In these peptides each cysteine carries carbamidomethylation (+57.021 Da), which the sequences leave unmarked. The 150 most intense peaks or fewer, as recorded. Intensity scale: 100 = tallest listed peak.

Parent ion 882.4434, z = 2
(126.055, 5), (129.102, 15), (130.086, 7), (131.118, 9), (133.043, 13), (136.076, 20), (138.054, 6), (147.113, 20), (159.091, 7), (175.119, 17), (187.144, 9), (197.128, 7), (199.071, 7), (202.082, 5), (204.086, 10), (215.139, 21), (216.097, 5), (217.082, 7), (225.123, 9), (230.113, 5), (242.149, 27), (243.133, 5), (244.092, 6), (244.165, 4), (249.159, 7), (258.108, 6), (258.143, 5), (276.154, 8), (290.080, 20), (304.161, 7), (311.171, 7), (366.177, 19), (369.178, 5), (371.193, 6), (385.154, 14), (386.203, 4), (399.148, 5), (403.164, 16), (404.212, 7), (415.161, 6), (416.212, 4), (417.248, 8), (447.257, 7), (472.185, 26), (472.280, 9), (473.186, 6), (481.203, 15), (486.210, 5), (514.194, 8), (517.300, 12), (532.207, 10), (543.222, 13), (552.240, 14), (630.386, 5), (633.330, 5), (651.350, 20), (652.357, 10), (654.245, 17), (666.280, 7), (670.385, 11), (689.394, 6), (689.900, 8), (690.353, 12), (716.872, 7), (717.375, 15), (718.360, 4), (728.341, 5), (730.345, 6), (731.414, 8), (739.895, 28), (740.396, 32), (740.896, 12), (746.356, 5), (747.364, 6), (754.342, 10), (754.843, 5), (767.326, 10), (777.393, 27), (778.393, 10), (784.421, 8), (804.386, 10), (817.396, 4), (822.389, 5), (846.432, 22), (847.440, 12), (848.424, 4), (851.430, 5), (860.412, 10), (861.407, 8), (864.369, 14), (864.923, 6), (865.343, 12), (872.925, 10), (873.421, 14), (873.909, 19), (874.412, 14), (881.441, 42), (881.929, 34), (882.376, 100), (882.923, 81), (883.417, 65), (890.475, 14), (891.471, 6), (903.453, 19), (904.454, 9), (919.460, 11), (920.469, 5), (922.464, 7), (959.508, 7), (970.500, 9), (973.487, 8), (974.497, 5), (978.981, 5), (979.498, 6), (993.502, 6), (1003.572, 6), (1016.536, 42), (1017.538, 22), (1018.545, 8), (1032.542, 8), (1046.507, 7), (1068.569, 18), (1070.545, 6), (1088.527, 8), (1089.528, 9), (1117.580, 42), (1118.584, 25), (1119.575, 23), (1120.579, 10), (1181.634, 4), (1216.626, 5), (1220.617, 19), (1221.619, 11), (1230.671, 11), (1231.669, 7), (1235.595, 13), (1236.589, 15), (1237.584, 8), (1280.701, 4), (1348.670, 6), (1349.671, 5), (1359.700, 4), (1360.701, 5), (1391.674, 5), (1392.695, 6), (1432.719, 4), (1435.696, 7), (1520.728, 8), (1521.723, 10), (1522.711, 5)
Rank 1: LTNSQTSLCEILQEK 90%
Mass error: -2.8 ppm | Bonds covered: 11 of 14 | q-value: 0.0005 | Source protein: Adenylate cyclase type 9 (ADCY9, O60503) | Position in protein: 685-699 | Species: Homo sapiens | Measured neutral mass: 1762.872 Da
Fragment assignments: {"147.113": "y1", "276.154": "y2", "404.212": "y3", "517.300": "y4", "630.386": "y5", "919.460": "y7", "1032.542": "y8", "1220.617": "y10", "1348.670": "y11", "1435.696": "y12", "718.360": "y12 2+", "215.139": "b2", "416.212": "b4", "1360.701": "b12", "129.102": "y1-H2O", "130.086": "y1-NH3", "258.143": "y2-H2O", "386.203": "y3-H2O", "817.396": "y14-NH3 2+", "197.128": "b2-H2O", "311.171": "b3-H2O", "187.144": "a2", "133.043": "imm. C(cam)", "920.469": "y7 M+1", "1221.619": "y10 M+1", "1349.671": "y11 M+1"}

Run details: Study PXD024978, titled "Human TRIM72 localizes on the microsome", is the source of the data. The sample derives from Homo sapiens. The study asks which vesicles human TRIM72 binds when it is overexpressed in cells. Strep-tagged human TRIM72 was expressed in HEK293T cells and affinity purified, and the microvesicle-containing size exclusion fraction was profiled by proteomics, followed by gene ontology analysis. There is one run and no group comparison. The sample: strain: HEK293T; material: TRIM72-bound microvesicle fraction (size exclusion chromatography); genotype: overexpression of 2xStrep-tagged human TRIM72; time: 48 h after transfection; extract: streptactin affinity purification and size exclusion fraction, FASP digest. Proteins were cut into peptides with trypsin. Instrument and fragmentation method: Q Exactive, HCD.